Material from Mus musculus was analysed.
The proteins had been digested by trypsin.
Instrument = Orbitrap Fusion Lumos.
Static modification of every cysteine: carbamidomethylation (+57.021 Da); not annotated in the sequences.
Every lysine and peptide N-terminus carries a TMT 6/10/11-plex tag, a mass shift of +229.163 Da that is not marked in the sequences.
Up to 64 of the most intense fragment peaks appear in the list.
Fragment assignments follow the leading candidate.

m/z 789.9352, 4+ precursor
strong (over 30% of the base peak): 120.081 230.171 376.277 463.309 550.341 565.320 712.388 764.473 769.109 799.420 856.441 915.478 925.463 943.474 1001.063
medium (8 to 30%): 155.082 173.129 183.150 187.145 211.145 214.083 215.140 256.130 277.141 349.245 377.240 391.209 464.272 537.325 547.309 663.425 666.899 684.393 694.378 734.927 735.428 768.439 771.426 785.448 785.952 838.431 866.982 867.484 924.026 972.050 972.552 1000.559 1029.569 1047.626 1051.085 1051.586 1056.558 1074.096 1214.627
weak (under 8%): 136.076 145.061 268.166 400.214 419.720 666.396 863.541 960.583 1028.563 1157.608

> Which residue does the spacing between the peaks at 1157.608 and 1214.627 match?
They sit 57.019 apart, and that matches glycine (G) (residue mass 57.021).

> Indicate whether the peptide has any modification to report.
The answer is no.

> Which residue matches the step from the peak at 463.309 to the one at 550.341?
For a gap of 87.032, the match is serine (S), with residue mass 87.032.

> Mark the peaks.
y1 +K: 376.277
y2 +S: 463.309
y3 +S: 550.341
y4 +I: 663.425
y5 +T: 764.473
y6 +V: 863.541
y8 +PS: 1047.626
y10++ +RQ: 666.396
y11++ +H: 734.927
y12++ +T: 785.448
y13++ +Y: 866.982
y15++ +PL: 972.050
y16++ +G: 1000.559
y17++ +T: 1051.085
b1 +F: 377.240
b2 +S: 464.272
b3 +T: 565.320
b4 +F: 712.388
b5 +S: 799.420
b6 +G: 856.441
b7 +S: 943.474
b8 +I: 1056.558
b9 +T: 1157.608
b10 +G: 1214.627
b3-H2O: 547.309
b4-H2O: 694.378
b6-H2O: 838.431
b7-H2O: 925.463
a1: 349.245
a3: 537.325
a4: 684.393
a5: 771.426
a7: 915.478
a8: 1028.563
internal SG: 145.061
internal GP: 155.082
internal PL-CO: 183.150
internal IT-CO: 187.145
internal PL: 211.145
internal IT: 215.140
internal TGP: 256.130
internal GPL: 268.166
immonium F: 120.081
immonium Y: 136.076
intact tag: 230.171
y10++ 13C: 666.899
y11++ 13C: 735.428
y12++ 13C: 785.952
y13++ 13C: 867.484
y15++ 13C: 972.552
a8 13C: 1029.569

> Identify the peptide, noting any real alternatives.
FSTFSGSITGPLYTHRQPSVTISSK
Reliability: confident, 99%